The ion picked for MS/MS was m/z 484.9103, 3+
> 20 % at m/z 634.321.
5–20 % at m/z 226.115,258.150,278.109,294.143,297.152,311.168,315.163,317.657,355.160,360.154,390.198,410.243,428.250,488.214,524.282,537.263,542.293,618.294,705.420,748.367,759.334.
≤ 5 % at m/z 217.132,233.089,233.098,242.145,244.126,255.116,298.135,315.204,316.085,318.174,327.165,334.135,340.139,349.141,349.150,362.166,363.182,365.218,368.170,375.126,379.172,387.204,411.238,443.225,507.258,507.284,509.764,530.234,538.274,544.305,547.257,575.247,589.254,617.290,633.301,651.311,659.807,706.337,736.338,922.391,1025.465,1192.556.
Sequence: VQSINYNPFDQK
Confidence: confident, 99%
Mods: none
Elemental formula: C65H97N17O21
Precursor error: +3.1 ppm
Share of listed intensity explained: 55%
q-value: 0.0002
Protein match: Olfactomedin-4 (OLFM4, Q6UX06)
Protein positions: 478-489
Protein's organism: Homo sapiens
Residues the ladder does not order: V1-S3, D10-K12
Marked peaks: 390.20 = y3, 537.26 = y4, 634.32 = y5, 317.66 = y5^2+, 748.37 = y6, 1025.47 = y8, 315.16 = b3, 428.25 = b4, 542.29 = b5, 617.29 = y5-NH3, 297.15 = b3-H2O, 298.14 = b3-NH3, 410.24 = b4-H2O, 524.28 = b5-H2O, 360.15 = internal-PFD, 443.23 = internal-QSIN, 488.21 = internal-PFDQ

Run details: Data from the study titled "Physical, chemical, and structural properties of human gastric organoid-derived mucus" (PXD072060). The study's record names Homo sapiens and Sus scrofa domesticus. Sample details: material: bioengineered gastric mucus (organoid air-liquid interface monolayer); strain: gastric organoid. The protease used was trypsin. Acquired on Bruker Daltonics timsTOF series.